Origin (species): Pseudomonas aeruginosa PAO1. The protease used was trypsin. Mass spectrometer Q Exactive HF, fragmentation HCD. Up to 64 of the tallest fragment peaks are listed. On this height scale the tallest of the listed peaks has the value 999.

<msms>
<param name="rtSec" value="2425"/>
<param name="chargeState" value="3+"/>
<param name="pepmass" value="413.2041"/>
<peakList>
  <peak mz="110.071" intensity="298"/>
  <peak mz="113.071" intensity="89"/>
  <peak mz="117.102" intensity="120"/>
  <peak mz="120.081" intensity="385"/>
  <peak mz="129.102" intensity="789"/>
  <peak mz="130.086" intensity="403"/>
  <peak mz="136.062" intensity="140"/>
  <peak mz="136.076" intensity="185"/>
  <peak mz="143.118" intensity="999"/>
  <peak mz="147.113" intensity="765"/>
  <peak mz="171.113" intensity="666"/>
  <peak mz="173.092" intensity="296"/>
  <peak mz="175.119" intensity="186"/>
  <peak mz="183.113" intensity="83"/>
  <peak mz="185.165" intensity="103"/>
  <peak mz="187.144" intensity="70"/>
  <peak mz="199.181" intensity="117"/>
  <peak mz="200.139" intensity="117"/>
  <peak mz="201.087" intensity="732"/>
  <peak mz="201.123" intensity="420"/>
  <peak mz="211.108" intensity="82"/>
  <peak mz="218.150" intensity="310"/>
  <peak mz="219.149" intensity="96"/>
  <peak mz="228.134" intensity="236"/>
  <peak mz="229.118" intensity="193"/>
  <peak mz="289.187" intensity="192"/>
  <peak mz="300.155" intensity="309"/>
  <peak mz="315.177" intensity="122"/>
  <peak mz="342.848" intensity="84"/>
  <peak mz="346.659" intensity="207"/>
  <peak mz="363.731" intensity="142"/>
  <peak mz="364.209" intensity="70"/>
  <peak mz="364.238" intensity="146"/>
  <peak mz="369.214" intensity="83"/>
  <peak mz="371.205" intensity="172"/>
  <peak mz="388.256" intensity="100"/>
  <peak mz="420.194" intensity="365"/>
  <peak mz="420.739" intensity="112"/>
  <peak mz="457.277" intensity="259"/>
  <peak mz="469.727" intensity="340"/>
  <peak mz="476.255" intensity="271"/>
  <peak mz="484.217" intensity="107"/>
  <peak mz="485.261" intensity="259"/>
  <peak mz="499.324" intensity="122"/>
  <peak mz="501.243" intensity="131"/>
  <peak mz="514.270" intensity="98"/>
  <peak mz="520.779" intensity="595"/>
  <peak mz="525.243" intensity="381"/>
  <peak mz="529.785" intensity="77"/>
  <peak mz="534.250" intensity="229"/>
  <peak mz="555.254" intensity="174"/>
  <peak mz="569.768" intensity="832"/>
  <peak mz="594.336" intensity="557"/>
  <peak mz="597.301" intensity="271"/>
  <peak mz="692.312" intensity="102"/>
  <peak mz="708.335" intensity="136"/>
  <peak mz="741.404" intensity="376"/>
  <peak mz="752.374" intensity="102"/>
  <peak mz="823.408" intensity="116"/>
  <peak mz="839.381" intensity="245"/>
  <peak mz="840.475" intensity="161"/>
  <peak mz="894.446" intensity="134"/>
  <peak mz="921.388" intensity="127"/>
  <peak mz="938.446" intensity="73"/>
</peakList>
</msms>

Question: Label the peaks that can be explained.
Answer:
147.113 → y1 +K
218.150 → y2 +A
289.187 → y3 +A
388.256 → y4 +V
555.254 → y5 +S(ph)
692.312 → y6 +H
346.659 → y6^2
839.381 → y7 +F
420.194 → y7^2
938.446 → y8 +V
469.727 → y8^2
534.250 → y9^2 +E
569.768 → y10^2 +A
171.113 → b2 +VA
300.155 → b3 +E
129.102 → y1-18
130.086 → y1-17
200.139 → y2-18
201.123 → y2-17
457.277 → y5-98
594.336 → y6-98
741.404 → y7-98
371.205 → y7-98^2
840.475 → y8-98
420.739 → y8-98^2
485.261 → y9-98^2
525.243 → y9-18^2
520.779 → y10-98^2
752.374 → b7-98
143.118 → a2
173.092 → AE-28 internal
201.087 → AE internal
211.108 → EV-18 internal
229.118 → EV internal
110.071 → imm H
120.081 → imm F

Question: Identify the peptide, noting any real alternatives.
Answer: VAEVFHS(ph)VAAK - 99%

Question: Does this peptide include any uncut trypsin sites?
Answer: None present.

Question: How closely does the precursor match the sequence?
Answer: The error is +0.1 ppm relative to the theoretical m/z of 413.2041.

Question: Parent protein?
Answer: Ubiquinone/menaquinone biosynthesis C-methyltransferase UbiE (ubiE, Q9HUC0), residues 30 to 40.